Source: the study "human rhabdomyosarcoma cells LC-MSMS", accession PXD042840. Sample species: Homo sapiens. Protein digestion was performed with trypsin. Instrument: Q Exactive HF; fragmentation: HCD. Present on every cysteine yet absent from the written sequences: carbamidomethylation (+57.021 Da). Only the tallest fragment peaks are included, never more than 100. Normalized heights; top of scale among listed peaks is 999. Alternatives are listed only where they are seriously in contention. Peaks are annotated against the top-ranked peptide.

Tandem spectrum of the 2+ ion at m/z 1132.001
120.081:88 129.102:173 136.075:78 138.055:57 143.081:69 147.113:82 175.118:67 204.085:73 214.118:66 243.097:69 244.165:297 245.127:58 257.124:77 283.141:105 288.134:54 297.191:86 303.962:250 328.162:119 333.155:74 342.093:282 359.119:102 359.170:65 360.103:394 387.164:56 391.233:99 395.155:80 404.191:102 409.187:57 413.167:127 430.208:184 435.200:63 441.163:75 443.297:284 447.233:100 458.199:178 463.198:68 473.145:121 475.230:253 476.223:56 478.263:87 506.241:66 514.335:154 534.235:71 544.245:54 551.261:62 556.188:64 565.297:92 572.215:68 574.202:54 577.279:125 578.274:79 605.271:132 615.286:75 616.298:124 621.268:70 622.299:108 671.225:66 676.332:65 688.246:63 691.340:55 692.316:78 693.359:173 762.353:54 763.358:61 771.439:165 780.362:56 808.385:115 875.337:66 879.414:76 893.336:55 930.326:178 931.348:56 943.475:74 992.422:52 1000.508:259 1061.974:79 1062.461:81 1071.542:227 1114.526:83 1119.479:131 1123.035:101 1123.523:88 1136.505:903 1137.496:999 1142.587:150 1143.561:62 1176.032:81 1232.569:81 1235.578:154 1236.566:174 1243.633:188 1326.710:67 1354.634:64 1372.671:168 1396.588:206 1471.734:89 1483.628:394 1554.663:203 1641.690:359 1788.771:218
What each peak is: -
Candidates: no peptide assigned
Observed mass: 2261.987 Da